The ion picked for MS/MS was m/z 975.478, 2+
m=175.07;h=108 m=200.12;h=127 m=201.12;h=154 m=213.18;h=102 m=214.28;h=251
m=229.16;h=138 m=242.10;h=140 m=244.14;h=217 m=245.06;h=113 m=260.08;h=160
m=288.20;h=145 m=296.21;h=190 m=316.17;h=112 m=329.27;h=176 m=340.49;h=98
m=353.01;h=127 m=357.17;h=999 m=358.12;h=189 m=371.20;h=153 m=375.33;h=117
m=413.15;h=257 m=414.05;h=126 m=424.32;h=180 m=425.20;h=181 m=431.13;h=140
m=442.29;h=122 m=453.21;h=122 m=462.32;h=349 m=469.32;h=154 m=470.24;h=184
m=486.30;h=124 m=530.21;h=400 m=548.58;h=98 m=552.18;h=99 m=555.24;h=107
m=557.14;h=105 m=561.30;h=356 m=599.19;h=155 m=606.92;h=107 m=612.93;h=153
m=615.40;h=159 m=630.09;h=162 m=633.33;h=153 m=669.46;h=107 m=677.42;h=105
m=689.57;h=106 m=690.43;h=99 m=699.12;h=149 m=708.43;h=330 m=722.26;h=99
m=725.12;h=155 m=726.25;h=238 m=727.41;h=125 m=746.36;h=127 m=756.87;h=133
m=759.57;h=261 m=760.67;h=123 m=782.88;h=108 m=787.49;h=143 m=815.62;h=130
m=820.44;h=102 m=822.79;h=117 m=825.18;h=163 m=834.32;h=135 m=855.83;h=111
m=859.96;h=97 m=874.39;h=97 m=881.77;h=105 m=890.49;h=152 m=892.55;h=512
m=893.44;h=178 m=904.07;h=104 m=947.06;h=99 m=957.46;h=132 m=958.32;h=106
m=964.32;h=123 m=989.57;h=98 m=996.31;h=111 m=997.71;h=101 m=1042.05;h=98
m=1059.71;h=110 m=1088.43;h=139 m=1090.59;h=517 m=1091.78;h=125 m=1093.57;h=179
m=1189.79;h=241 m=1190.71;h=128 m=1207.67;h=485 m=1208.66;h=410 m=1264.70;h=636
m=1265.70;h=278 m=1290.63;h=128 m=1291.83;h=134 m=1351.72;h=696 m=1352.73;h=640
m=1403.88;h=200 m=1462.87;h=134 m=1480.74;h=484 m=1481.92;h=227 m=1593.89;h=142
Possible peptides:
1. LDQLESGPW[Dioxidation]PSFVSDIK (prob. 0.90)
Modified residues: dioxidation on W9
Calculated monoisotopic mass: 1948.9418 Da
Share of listed intensity explained: 43%
Bonds covered: 11 of 16
Organism: Nitratidesulfovibrio vulgaris
Labelled peaks: y3 375.33, y4 462.32, y5 561.30, y6 708.43, y8 892.55, y10 1207.67, y11 1264.70, y12 1351.72, y13 1480.74, y14 1593.89, b2 229.16, b3 357.17, b4 470.24, y9-NH3 1093.57, b4-NH3 453.21, b6-NH3 669.46, a2 201.12, a3 329.27, a4 442.29, b3 13C 358.12, y8 13C 893.44, y10 13C 1208.66, y11 13C 1265.70, y12 13C 1352.73, y13 13C 1481.92

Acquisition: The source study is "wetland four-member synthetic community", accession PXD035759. Sample details: organism: Ruminiclostridium cellulolyticum + Desulfovibrio vulgaris + Methanospirillum hungatei + Methanosaeta concilii; strain: H10 + Hildenborough + JF-1 + GP6; material: cells (quad-culture cell pellet); medium: modified VM medium with 10 g/L cellulose. Protein cleavage by trypsin. Fragmentation by HCD; spectra measured on LTQ Orbitrap Elite. Fragments were measured at unit resolution, so match them within 0.5 m/z.